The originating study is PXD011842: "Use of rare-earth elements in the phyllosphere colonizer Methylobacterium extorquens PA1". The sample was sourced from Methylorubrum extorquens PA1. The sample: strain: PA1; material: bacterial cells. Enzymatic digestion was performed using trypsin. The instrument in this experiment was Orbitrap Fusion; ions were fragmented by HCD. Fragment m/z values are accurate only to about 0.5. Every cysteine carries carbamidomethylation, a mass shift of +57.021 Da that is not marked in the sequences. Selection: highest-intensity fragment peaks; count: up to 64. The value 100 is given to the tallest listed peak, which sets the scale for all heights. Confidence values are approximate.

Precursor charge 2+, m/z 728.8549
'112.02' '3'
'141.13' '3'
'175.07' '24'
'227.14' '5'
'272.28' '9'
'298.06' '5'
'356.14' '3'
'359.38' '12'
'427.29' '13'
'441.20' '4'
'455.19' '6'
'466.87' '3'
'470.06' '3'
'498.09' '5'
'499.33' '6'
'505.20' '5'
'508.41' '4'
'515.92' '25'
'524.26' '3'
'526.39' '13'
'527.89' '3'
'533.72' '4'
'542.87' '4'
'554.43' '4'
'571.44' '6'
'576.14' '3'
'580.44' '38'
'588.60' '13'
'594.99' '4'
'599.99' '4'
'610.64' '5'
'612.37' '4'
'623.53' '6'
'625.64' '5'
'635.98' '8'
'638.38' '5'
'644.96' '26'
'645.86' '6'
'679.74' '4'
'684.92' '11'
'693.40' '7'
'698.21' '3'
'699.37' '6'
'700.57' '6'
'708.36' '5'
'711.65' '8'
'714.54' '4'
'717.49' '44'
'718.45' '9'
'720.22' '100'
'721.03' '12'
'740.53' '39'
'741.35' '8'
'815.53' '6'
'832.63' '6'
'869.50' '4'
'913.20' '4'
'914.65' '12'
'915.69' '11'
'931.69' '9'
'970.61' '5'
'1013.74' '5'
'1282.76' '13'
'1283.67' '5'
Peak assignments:
| m/z | ion |
|---|---|
| 175.07 | y1+ |
| 427.29 | b4+ |
| 508.41 | b5-H2O+ |
| 515.92 | y8++ |
| 526.39 | b5+ |
| 580.44 | y9++ |
| 588.60 | y4+ |
| 635.98 | y10-H2O++ |
| 644.96 | y10++ |
| 717.49 | y5+ |
| 718.45 | y5+ iso1 |
| 720.22 | precursor-H2O++ |
| 740.53 | b7+ |
| 741.35 | b7+ iso1 |
| 815.53 | y6-NH3+ |
| 832.63 | y6+ |
| 869.50 | b8+ |
| 914.65 | y7-NH3+ |
| 931.69 | y7+ |
| 1282.76 | b11+ |
| 1283.67 | b11+ iso1 |
Rank 1: APEEVVDEQRER
Probability correct: 0.99
Formula: C59H97N19O24
Monoisotopic mass: 1455.6954 Da
Error: -0.1 ppm
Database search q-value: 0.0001
From protein: Valine--tRNA ligase (valS, A0AAX3WGP4)
Measured neutral mass: 1455.695 Da
Order not shown by the fragments: A1-P2, Q9-E11